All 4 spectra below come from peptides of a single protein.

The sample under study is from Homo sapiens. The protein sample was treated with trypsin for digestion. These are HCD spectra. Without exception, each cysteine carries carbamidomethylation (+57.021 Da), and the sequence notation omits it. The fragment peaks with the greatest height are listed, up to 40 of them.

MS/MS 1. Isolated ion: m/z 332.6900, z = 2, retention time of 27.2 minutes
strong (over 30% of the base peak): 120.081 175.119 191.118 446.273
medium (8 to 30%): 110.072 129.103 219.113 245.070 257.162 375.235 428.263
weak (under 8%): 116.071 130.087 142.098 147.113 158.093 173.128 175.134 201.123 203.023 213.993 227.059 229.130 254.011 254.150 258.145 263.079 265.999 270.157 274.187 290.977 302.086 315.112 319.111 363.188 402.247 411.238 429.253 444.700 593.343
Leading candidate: AFATVR - highly likely, 90%
Fragment ions: 175.119: y_1, 274.187: y_2, 375.235: y_3, 446.273: y_4, 593.343: y_5, 219.113: b_2, 158.093: y_1-NH3, 257.162: y_2-NH3, 428.263: y_4-H2O, 191.118: a_2, 173.128: internal-TV-CO, 201.123: internal-TV, 120.081: Imm-F

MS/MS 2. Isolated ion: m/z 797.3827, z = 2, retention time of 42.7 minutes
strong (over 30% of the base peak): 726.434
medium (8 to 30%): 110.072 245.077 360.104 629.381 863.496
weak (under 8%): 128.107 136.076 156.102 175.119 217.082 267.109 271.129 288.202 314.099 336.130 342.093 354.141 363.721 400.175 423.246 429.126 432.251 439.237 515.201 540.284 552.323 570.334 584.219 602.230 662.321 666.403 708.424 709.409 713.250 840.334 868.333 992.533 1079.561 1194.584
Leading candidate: [+42.0106]-LDEDSEHPPMILR - almost certain, 99%
Fragment ions: 175.119: y_1, 288.202: y_2, 629.381: y_5, 726.434: y_6, 363.721: y_6(2+), 863.496: y_7, 432.251: y_7(2+), 992.533: y_8, 1079.561: y_9, 540.284: y_9(2+), 1194.584: y_10, 662.321: y_11(2+), 156.102: b_1, 271.129: b_2, 400.175: b_3, 515.201: b_4, 602.230: b_5, 868.333: b_7, 709.409: y_6-NH3, 584.219: b_5-H2O, 128.107: a_1, 840.334: a_7, 217.082: internal-SE, 245.077: internal-DE, 267.109: internal-EH, 336.130: internal-SEH-H2O, 342.093: internal-DED-H2O, 354.141: internal-SEH, 360.104: internal-DED, 439.237: internal-PPMI, 552.323: internal-PPMIL, 110.072: Imm-H

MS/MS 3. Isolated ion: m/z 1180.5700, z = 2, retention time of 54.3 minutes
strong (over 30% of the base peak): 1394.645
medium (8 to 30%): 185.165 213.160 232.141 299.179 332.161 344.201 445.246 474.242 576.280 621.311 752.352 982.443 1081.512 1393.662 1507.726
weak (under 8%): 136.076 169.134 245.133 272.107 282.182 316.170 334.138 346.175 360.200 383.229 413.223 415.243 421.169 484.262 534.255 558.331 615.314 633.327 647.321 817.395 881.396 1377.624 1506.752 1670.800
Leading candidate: VLMASTSYLPSQ[+0.9840]VTEMFNQGR - almost certain, 99%
Fragment ions: 232.141: y_2, 360.200: y_3, 474.242: y_4, 621.311: y_5, 752.352: y_6, 881.396: y_7, 982.443: y_8, 1081.512: y_9, 1394.645: y_12, 1507.726: y_13, 1670.800: y_14, 213.160: b_2, 344.201: b_3, 415.243: b_4, 1377.624: y_12-NH3, 484.262: b_5-H2O, 185.165: a_2, 245.133: internal-LM, 316.170: internal-LMA, 136.076: Imm-Y

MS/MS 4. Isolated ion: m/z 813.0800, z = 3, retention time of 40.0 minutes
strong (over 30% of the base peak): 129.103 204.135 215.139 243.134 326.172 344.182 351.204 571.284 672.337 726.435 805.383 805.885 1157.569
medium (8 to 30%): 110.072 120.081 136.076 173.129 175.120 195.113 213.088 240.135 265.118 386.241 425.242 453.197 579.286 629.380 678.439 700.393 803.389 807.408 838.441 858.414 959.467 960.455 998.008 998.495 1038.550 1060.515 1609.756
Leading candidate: LETVKEKPPEEPTTWTGYFGK - almost certain, 99%
Fragment ions: 204.135: y_2, 351.204: y_3, 571.284: y_5, 672.337: y_6, 858.414: y_7, 959.467: y_8, 1060.515: y_9, 1157.569: y_10, 579.286: y_10(2+), 1609.756: y_14, 805.383: y_14(2+), 998.008: y_17(2+), 243.134: b_2, 344.182: b_3, 700.393: b_6, 129.103: y_1-H2O, 326.172: b_3-H2O, 425.242: b_4-H2O, 215.139: a_2, 807.408: precursor-NH3(3+), 195.113: internal-PP, 386.241: internal-KEK, 453.197: internal-PPEE, 120.081: Imm-F, 136.076: Imm-Y, 805.885: y_14(2+)+i

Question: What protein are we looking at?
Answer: WD repeat domain phosphoinositide-interacting protein 2 (WIPI2, Q9Y4P8).

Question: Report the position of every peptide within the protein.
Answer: LETVKEKPPEEPTTWTGYFGK (277-297), VLMASTSYLPSQVTEMFNQGR (298-318), AFATVR (319-324), LDEDSEHPPMILR (440-452).

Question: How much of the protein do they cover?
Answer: 61 of its 454 residues (13%).